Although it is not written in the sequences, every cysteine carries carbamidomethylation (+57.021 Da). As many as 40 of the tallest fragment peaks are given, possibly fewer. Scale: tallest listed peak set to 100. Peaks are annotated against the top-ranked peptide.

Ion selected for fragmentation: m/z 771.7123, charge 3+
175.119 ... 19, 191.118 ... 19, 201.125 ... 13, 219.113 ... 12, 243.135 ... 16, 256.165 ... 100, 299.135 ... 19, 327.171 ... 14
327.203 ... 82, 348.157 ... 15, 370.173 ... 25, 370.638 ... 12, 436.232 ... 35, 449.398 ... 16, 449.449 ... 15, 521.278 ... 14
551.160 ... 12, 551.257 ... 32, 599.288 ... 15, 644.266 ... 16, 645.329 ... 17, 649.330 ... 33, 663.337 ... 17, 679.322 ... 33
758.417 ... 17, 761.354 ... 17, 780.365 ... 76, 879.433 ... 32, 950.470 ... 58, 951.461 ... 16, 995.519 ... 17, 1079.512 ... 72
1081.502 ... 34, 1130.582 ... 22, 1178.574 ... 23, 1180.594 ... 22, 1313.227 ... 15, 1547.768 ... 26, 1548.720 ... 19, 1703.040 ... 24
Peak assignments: 256.17: b2, 327.20: b3, 780.37: y6, 1079.51: y9, 950.47: b8, 436.23: y3, 679.32: y5, 879.43: y7, 551.26: y4, 1547.77: y14, 370.17: int. PSNA, 1178.57: y10, 299.14: int. PSN, 175.12: y1, 191.12: int. AF-28, 348.16: int. AFE, 201.13: int. VT, 219.11: int. AF
Putative peptide: [+43.0058]-LVAFEYPSNAVEAVTQDNFR
Probability correct: 0.85
Runners-up: anything else 0.15
Modifications: carbamylation on the N-terminus
Molecular formula: C103H153N27O34
Precursor error: +3.3 ppm
Explained intensity: 63%
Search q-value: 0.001
Observed mass: 2312.115 Da
Order not shown by the fragments: L1-V2, F4-Y6, P7-S8, N9-A10, E12-A13, N18-F19

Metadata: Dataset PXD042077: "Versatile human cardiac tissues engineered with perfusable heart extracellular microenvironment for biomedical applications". This sample is of Sus scrofa domesticus origin. Sample details: material: decellularized heart extracellular matrix hydrogel. The proteins were cleaved with trypsin. MS instrument: Q Exactive HF | fragmentation: HCD.